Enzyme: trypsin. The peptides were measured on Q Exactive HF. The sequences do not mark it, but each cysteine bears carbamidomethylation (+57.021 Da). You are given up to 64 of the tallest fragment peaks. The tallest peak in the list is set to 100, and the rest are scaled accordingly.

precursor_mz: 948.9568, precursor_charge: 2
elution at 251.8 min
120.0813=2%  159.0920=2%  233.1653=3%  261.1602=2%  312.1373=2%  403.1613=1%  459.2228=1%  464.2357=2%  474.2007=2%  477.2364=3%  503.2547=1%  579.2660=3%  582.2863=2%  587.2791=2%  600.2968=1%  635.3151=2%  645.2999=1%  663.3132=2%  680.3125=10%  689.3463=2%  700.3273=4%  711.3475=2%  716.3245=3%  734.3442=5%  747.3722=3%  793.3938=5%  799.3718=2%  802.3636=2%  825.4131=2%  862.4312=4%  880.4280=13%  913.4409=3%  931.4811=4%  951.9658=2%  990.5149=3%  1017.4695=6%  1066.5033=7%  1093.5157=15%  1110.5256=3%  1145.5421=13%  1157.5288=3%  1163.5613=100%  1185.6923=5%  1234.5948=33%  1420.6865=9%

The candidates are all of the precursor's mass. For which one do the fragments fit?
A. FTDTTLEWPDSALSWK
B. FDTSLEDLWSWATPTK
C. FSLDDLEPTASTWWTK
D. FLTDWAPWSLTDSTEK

The answer is D.

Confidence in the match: near certain
Fragment assignments:
464.2357 → y4
579.2660 → y5
680.3125 → y6
793.3938 → y7
880.4280 → y8
1066.5033 → y9
1163.5613 → y10
582.2863 → y10++
1234.5948 → y11
1420.6865 → y12
261.1602 → b2
477.2364 → b4
663.3132 → b5
734.3442 → b6
1017.4695 → b8
1145.5421 → y10-H2O
459.2228 → b4-H2O
645.2999 → b5-H2O
233.1653 → a2
635.3151 → a5
403.1613 → int TDW
474.2007 → int TDWA
700.3273 → int PWSLTD
120.0813 → immonium F
159.0920 → immonium W